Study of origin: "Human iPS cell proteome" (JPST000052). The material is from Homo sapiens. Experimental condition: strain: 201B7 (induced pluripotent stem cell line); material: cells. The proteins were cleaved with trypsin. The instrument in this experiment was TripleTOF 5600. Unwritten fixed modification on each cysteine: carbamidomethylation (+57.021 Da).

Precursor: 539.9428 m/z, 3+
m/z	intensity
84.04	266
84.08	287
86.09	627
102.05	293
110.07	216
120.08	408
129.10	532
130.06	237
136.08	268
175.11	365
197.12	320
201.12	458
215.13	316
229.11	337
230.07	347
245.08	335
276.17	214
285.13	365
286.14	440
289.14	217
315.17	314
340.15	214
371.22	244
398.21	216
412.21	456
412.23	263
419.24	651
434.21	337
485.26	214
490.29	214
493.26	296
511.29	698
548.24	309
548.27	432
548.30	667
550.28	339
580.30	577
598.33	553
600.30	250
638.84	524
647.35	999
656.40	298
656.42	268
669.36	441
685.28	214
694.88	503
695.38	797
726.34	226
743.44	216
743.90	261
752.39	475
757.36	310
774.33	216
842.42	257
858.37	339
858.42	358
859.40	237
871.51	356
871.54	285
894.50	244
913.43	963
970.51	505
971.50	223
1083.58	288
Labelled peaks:
  175.11 y1 +R
  419.24 y3 +LM
  548.27 y4 +E
  647.35 y5 +V
  694.88 y11(2+)
  752.39 y12(2+) +D
  230.07 b2 +ND
  858.37 b7
  600.30 b10(2+) +IVE
  315.17 a3
  695.38 y11(2+) 13C
Sequences that fit:
1. NDLTREEIVELMR (highly likely)
Modifications: none | Elemental formula: C67H116N20O24S | Intensity explained: 23% | Bond coverage: 7 of 12 | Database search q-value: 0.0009 | Protein: Caspase-3 (CASP3, P42574) | Residues: 89-101 | Measured neutral mass: 1616.807 Da